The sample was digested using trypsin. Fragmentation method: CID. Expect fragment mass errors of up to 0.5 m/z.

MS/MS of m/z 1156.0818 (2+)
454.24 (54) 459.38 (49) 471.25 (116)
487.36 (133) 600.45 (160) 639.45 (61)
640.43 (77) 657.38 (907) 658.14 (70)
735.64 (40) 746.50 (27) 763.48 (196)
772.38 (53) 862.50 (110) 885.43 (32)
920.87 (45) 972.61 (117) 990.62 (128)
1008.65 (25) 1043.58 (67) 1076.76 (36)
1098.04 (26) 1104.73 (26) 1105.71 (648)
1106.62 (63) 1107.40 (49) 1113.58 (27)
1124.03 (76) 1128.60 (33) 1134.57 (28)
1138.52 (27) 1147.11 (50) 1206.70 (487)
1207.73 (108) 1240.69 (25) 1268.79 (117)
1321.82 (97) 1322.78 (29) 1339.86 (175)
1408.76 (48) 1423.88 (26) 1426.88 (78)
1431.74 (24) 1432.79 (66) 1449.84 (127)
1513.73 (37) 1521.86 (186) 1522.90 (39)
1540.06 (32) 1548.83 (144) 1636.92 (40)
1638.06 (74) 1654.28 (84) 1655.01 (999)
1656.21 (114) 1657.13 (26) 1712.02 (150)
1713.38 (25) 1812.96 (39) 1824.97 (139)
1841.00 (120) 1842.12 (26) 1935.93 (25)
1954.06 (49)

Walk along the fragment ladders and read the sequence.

With m/z 1156.0818 and charge 2+, the precursor has a neutral mass of 2310.149 Da.

In the y series, reading runs from the C-terminus and begins at water plus a proton (19.018):
y 471.25: +452.23 = unidentified residues
y 657.38: +186.13 = W
y 772.38: +115.00 = D
y 885.43: +113.05 = L/I
y 1043.58: +158.15 = a gap (could be A + S, or G + T, in either order)
y 1206.70: +163.12 = Y
y 1449.84: +243.14 = a gap (could be D + Q, or E + N, or G + W, or R + S, in either order)
y 1548.83: +98.99 = V
y 1712.02: +163.19 = Y
y 1824.97: +112.95 = L/I
y 1954.06: +129.09 = E
Difference between MH+ and the last y ion: 357.10 = Q with the terminal +229.16

b ions: N-terminus first, starting mass one proton (1.007):
b2 487.36: +486.35 = a gap (could be A + W, or C(+57.02) + P, or E + Q, or R + T, after taking off the terminal +229.16, in either order)
b3 600.45: +113.09 = L/I
b4 763.48: +163.03 = Y
b5 862.50: +99.02 = V
b6 990.62: +128.12 = Q
b7 1105.71: +115.09 = D
b8 1268.79: +163.08 = Y
b9 1339.86: +71.07 = A
b10 1426.88: +87.02 = S
b12 1655.01: +228.13 = a gap (could be D + L/I, or E + V, or M + P, or N + N, in either order)
b13 1841.00: +185.99 = W
Interval from the last b ion to the full peptide (MH+ less H2O): 452.15 = unidentified residues

So far the sequence reads [+229.1629]-QELYVQDYASLDW<452.23>, with masses in place of the unread parts. Leu and Ile weigh the same, so both are written L.

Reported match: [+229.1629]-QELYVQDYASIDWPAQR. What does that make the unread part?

PAQR accounts for the 452.23 gap (calc. 452.250).
The peptide's calculated mass is 2310.148 Da.

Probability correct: 99%
Fragment assignments: y4 at 471.25; y5 at 657.38; y6 at 772.38; y7 at 885.43; y9 at 1043.58; y10 at 1206.70; y12 at 1449.84; y13 at 1548.83; y14 at 1712.02; y15 at 1824.97; y16 at 1954.06; b2 at 487.36; b3 at 600.45; b4 at 763.48; b5 at 862.50; b6 at 990.62; b7 at 1105.71; b8 at 1268.79; b9 at 1339.86; b10 at 1426.88; b12 at 1655.01; b13 at 1841.00; y5-H2O at 639.45; y5-NH3 at 640.43; y12-H2O at 1431.74; y12-NH3 at 1432.79; y16-H2O at 1935.93; b4-NH3 at 746.50; b10-H2O at 1408.76; b11-H2O at 1521.86; b12-H2O at 1636.92; a2 at 459.38; a4 at 735.64; a8 at 1240.69; a13 at 1812.96; y8 or b6-H2O at 972.61; y11 or b9-H2O at 1321.82; precursor-H2O++ at 1147.11; b7 isotope at 1106.62; y10 isotope at 1207.73; b12 isotope at 1656.21; b13 isotope at 1842.12